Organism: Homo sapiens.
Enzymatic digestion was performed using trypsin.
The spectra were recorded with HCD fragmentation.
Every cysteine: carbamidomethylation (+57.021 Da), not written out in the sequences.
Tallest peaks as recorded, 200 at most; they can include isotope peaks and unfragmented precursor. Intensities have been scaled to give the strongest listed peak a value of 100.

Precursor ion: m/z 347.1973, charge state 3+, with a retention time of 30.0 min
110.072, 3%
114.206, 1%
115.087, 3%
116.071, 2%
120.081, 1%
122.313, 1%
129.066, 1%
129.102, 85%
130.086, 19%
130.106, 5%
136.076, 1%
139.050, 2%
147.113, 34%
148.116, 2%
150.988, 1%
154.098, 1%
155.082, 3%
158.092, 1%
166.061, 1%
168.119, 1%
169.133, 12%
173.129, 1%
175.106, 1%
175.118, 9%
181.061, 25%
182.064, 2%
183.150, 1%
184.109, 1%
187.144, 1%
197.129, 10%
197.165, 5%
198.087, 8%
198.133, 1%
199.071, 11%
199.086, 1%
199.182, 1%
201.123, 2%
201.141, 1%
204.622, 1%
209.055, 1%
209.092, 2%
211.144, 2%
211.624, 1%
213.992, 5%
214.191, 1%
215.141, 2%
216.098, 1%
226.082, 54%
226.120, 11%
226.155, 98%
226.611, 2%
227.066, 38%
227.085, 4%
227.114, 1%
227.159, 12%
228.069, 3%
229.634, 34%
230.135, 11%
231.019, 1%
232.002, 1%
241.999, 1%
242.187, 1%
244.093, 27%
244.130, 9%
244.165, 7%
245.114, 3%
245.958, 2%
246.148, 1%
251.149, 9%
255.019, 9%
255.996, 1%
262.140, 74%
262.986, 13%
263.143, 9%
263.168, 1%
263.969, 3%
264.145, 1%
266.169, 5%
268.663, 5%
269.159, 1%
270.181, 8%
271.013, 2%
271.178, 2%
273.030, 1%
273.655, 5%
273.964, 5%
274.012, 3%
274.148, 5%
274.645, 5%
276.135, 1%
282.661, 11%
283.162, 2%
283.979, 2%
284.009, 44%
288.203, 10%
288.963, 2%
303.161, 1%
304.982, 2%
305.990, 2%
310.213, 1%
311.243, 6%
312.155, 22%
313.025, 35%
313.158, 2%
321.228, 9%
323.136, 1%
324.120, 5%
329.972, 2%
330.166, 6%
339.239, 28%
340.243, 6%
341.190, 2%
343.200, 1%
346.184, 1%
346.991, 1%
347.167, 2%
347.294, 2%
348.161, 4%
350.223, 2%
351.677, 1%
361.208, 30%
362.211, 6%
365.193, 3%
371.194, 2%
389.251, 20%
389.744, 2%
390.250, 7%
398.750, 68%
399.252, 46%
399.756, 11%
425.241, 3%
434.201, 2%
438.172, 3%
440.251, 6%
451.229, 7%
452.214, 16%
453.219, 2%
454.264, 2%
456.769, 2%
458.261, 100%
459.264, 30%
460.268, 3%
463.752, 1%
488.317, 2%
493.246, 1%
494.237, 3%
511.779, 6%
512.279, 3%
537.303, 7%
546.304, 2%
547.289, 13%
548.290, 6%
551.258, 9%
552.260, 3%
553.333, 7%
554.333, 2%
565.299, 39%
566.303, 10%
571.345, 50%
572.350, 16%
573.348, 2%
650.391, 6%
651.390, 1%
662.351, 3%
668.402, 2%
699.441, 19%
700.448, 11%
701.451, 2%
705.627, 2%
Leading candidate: QDPKLPVDK
Confidence in the match: 0.99
Modified residues: none; Chemical formula: C46H78N12O15; Monoisotopic mass: 1038.5710 Da; Mass error: -0.9 ppm; Cleavages seen: 7 of 8; Source protein: ADP-ribosylation factor-binding protein GGA2 (GGA2, Q9UJY4); Location: 163-171; Taxon: Homo sapiens; Measured neutral mass: 1038.570 Da; Stretches of unproven order: Q1-D2
Assigned peaks: 458.261 = y4, 226.155 = int(PK), 129.102 = y1-H2O, 262.140 = y2, 398.750 = y7++, 226.082 = b2-H2O, 571.345 = y5, 399.252 = y7++ isotope, 565.299 = b5-NH3, 227.066 = b2-NH3, 147.113 = y1, 229.634 = y4++, 361.208 = y3, 459.264 = y4 isotope, 339.239 = int(PKL), 244.093 = b2, 312.155 = int(PVD), 130.086 = y1-NH3, 699.441 = y6, 572.350 = y5 isotope, 452.214 = b4-NH3, 169.133 = int(PV-CO), 399.756 = y7++ 2nd isotope, 226.120 = b4-H2O++, 230.135 = y4++ isotope, 700.448 = y6 isotope, 282.661 = b5-H2O++, 566.303 = b5-NH3 isotope, 197.129 = int(PV), 263.143 = y2 isotope, 244.130 = y2-H2O, 553.333 = y5-H2O, 451.229 = b4-H2O, 340.243 = int(PKL) isotope, 362.211 = y3 isotope, 650.391 = int(PKLPVD), 440.251 = y4-H2O, 130.106 = y1-H2O isotope, 324.120 = b3-NH3, 266.169 = y7+++, 425.241 = int(LPVD), 460.268 = y4 2nd isotope, 662.351 = b6-NH3, 245.114 = y2-NH3, 211.144 = int(LP), 701.451 = y6 2nd isotope, 313.158 = int(PVD) isotope, 350.223 = y6++, 554.333 = y5-H2O isotope, 454.264 = int(DPKL), 453.219 = b4-NH3 isotope, 283.162 = b5-H2O++ isotope, 226.611 = b4-NH3++, 573.348 = y5 2nd isotope, 389.744 = y7-H2O++, 148.116 = y1 isotope, 651.390 = int(PKLPVD) isotope, 310.213 = int(LPV), 343.200 = y3-H2O, 323.136 = b3-H2O, 216.098 = a2, 264.145 = y2 2nd isotope, 242.187 = int(KL), 198.133 = int(PV) isotope, 214.191 = int(KL-CO), 183.150 = int(LP-CO), 227.114 = b4-NH3++ isotope